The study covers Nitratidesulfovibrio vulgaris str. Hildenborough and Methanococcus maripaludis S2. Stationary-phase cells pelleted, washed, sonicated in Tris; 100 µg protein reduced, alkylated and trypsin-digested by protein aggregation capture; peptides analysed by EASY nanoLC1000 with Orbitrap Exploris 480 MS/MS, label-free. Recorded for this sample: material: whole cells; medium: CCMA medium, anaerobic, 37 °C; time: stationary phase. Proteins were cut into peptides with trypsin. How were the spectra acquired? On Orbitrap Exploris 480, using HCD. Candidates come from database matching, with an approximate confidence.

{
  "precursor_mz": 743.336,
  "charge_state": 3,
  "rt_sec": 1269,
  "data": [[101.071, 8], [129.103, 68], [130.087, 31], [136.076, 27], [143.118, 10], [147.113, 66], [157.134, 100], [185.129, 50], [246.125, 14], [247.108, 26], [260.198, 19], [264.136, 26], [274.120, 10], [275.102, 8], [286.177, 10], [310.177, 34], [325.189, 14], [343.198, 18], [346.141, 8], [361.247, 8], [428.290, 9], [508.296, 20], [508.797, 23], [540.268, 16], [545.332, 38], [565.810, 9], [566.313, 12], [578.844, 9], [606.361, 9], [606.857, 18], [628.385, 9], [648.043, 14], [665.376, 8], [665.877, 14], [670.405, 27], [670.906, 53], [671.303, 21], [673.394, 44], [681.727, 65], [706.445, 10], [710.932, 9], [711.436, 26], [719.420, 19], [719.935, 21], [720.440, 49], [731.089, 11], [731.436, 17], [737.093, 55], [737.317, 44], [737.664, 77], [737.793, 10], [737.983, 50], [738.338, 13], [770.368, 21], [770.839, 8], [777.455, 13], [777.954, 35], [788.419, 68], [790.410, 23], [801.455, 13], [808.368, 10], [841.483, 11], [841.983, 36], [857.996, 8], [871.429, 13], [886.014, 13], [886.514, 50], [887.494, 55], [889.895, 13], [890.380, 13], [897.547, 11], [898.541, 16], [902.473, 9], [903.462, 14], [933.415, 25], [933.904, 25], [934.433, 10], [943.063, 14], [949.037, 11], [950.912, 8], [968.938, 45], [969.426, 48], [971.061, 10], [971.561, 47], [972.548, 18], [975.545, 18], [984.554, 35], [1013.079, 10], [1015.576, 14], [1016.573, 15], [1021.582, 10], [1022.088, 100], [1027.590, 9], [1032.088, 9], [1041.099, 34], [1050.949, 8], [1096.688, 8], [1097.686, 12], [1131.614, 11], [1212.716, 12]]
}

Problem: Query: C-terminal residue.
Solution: Residue: lysine (K).

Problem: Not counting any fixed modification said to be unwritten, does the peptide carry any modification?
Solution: None.

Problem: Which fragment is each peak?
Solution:
147.113  y1
310.177  y2
540.268  y4
671.303  y5
770.368  y6
871.429  y7
808.368  y13++
889.895  y14++
933.415  y15++
968.938  y16++
129.103  y1-H2O
130.087  y1-NH3
274.120  b2-H2O
275.102  b2-NH3
346.141  b3-NH3
770.839  b13-NH3++
950.912  b16-H2O++
101.071  a1
264.136  a2
737.664  precursor-NH3+++
136.076  imm Y

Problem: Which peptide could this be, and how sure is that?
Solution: QYASYERNDETTVMTEYK
Estimated probability: 99%
Other contenders: none close

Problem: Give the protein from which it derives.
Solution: Cytochrome c nitrite reductase subunit NrfA (nrfA, Q72EF3, Nitratidesulfovibrio vulgaris), residues 60 to 77.